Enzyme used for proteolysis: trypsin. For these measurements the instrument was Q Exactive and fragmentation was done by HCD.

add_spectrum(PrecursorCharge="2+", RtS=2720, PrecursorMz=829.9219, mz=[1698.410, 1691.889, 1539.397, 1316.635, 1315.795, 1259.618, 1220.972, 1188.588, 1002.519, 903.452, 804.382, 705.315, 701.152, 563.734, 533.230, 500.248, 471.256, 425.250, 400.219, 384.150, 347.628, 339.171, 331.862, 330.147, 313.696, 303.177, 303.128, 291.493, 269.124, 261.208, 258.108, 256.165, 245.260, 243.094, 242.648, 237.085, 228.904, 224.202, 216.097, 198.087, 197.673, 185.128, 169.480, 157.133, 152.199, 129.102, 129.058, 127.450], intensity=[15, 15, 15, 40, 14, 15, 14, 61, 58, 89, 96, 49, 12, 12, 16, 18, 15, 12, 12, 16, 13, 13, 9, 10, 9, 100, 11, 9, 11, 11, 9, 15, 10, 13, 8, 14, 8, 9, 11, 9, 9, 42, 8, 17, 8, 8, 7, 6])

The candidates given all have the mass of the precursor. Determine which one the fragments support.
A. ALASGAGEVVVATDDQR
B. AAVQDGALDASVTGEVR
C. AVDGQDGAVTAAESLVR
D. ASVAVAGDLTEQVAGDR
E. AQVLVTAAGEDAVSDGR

Pick A, ALASGAGEVVVATDDQR.

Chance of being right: 99%
Fragment ions: 157.133 -> a2 | 185.128 -> b2 | 198.087 -> ASG-18 internal | 216.097 -> ASG internal | 256.165 -> b3 | 258.108 -> AGE internal | 303.177 -> y2 | 400.219 -> b5 | 471.256 -> b6 | 533.230 -> y4 | 705.315 -> y6 | 804.382 -> y7 | 903.452 -> y8 | 1002.519 -> y9 | 1188.588 -> y11 | 1259.618 -> y12 | 1316.635 -> y13